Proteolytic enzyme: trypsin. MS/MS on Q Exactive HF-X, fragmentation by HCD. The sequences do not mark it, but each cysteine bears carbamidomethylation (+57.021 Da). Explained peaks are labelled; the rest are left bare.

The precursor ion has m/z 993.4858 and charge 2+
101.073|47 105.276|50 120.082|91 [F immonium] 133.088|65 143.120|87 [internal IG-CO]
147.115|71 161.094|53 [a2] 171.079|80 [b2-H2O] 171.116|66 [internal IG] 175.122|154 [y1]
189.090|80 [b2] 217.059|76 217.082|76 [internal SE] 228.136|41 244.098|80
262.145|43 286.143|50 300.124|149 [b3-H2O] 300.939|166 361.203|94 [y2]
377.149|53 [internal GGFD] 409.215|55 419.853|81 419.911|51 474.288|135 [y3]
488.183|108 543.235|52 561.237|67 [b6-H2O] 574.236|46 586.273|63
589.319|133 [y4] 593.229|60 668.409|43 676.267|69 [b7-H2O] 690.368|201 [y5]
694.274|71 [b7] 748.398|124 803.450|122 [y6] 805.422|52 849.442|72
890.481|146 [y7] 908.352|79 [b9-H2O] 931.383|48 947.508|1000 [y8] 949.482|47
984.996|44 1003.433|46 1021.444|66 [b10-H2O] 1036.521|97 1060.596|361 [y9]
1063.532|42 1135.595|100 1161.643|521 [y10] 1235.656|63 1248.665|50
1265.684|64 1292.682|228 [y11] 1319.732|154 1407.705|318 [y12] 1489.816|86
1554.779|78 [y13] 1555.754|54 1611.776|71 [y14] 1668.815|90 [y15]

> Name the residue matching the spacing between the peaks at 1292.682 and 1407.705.
For a gap of 115.023, the match is aspartate (D), with residue mass 115.027.

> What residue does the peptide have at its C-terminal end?
Arginine [R].

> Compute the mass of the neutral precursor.
Taking the proton mass 1.00728 off the m/z and then multiplying by 2 gives 1984.957 Da.

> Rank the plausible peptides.
1. TSEGGFDMTIGSLTDLWR (prob. 0.99)